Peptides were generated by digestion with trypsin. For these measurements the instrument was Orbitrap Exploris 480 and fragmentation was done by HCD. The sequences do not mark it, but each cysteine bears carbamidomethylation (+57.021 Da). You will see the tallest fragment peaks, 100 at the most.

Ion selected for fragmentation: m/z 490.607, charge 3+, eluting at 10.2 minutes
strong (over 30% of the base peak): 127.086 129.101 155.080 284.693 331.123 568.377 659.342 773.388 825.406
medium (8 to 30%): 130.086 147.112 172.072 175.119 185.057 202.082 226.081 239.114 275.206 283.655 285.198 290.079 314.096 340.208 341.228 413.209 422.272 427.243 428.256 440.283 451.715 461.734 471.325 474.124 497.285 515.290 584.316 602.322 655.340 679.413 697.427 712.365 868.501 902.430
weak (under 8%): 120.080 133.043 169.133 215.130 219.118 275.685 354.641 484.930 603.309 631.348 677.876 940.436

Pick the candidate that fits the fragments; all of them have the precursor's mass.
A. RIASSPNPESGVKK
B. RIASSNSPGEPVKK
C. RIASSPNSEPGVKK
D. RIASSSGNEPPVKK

Answer: D, RIASSSGNEPPVKK.

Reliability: 99%
Identified fragments: [(147.112, "y1"), (275.206, "y2"), (471.325, "y4"), (568.377, "y5"), (284.693, "y5^2"), (697.427, "y6"), (341.228, "b3"), (428.256, "b4"), (515.290, "b5"), (602.322, "b6"), (659.342, "b7"), (773.388, "b8"), (902.430, "b9"), (451.715, "b9^2"), (129.101, "y1-H2O"), (130.086, "y1-NH3"), (679.413, "y6-H2O"), (340.208, "y6-H2O^2"), (127.086, "b2-NH3^2"), (497.285, "b5-H2O"), (584.316, "b6-H2O"), (631.348, "a7"), (484.930, "parent-NH3^3"), (172.072, "internal GN"), (422.272, "internal PPVK")]